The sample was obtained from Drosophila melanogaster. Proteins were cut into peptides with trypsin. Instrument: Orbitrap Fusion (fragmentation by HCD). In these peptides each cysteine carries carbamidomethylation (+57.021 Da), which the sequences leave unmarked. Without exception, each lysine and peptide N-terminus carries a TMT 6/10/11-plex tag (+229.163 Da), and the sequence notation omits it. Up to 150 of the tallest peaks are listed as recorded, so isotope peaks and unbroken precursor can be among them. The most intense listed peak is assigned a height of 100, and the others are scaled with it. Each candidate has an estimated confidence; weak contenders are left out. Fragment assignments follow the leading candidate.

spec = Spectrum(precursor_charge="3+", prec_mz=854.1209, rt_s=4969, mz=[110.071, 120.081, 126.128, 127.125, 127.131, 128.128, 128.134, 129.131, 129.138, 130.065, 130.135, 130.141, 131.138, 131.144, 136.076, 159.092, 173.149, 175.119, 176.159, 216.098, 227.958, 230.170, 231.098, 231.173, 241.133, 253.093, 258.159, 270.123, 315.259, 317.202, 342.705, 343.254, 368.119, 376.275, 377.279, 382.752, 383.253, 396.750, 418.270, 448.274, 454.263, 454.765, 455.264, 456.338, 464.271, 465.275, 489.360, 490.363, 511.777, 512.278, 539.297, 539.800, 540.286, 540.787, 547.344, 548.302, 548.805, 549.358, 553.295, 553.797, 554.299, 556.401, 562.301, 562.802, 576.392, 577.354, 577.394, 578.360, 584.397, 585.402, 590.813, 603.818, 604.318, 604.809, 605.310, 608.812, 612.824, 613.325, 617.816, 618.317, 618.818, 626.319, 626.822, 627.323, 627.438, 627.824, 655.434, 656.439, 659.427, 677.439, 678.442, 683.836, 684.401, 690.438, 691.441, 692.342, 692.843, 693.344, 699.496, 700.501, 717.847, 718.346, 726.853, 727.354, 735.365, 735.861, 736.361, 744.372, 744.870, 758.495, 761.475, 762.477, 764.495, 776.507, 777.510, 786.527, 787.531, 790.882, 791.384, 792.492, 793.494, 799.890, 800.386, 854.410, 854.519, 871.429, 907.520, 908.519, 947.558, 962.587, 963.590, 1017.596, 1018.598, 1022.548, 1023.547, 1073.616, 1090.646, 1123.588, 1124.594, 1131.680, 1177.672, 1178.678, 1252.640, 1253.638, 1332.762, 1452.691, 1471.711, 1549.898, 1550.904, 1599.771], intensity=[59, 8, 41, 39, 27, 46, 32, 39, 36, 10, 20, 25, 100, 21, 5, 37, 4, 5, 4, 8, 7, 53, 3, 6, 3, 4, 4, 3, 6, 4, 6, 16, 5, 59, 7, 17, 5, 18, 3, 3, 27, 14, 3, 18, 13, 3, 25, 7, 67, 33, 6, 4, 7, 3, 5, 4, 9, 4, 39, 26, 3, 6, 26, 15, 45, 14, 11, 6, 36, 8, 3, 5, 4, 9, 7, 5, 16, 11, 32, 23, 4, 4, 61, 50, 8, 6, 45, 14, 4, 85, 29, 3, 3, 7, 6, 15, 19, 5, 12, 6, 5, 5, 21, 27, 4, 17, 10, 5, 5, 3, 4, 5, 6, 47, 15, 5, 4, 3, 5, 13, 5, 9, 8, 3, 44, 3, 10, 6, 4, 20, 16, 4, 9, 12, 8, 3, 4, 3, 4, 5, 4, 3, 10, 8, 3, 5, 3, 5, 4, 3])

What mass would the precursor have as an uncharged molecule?
Subtract 1.00728 from the m/z and multiply the result by 3: 2559.341 Da.

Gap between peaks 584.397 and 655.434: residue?
The gap equals 71.037 and corresponds to alanine (A), which has a residue mass of 71.037.

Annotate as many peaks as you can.
131.138	reporter ion
677.439	y4
511.777	b7^2
626.822	b9^2
110.071	immonium H
376.275	y1
230.170	intact tag
627.323	b9^2 iso1
776.507	y5
128.128	reporter ion
655.434	b4
576.392	y3
126.128	reporter ion
129.131	reporter ion
553.295	b8-18^2
127.125	reporter ion
159.092	immonium W
584.397	b3
129.138	reporter ion
512.278	b7^2 iso1
617.816	b9-18^2
128.134	reporter ion
678.442	y4 iso1
727.354	b11-18^2 iso1
127.131	reporter ion
454.263	b6^2
553.797	b8-18^2 iso1
562.301	b8^2
130.141	reporter ion
489.360	y2
618.317	b9-18^2 iso1
131.144	reporter ion
726.853	b11-18^2
130.135	reporter ion
962.587	y6
692.843	b10^2 iso1
396.750	b5^2
456.338	b2
735.861	b11^2
343.254	b1
963.590	y6 iso1
692.342	b10^2
777.510	y5 iso1
562.802	b8^2 iso1
656.439	b4 iso1
454.765	b6^2 iso1
792.492	b5
1022.548	b7
577.394	y3 iso1
907.520	b6
1252.640	b9
736.361	b11^2 iso1
799.890	b12^2
216.098	int SQ
800.386	b12^2 iso1
585.402	b3 iso1
627.438	a4
1253.638	b9 iso1
1023.547	b7 iso1
377.279	y1 iso1
490.363	y2 iso1
908.519	b6 iso1
556.401	a3
231.173	intact tag iso1
315.259	a1
764.495	a5
627.824	b9^2 iso2
693.344	b10^2 iso2
793.494	b5 iso1
791.384	b12-18^2 iso1
1452.691	b11-18
368.119	int HDD
618.818	b9-18^2 iso2
659.427	y4-18
1090.646	y7
1177.672	y8
253.093	int HD
1124.594	b8 iso1
455.264	b6^2 iso2
790.882	b12-18^2
1178.678	y8 iso1
758.495	y5-18
1123.588	b8
1073.616	y7-17
683.836	b10-17^2
554.299	b8-18^2 iso2
231.098	int TE

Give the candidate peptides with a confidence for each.
LLQAHDDTEMSQWVTSLK
Confidence: near certain, 99%

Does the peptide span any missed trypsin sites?
No site was missed.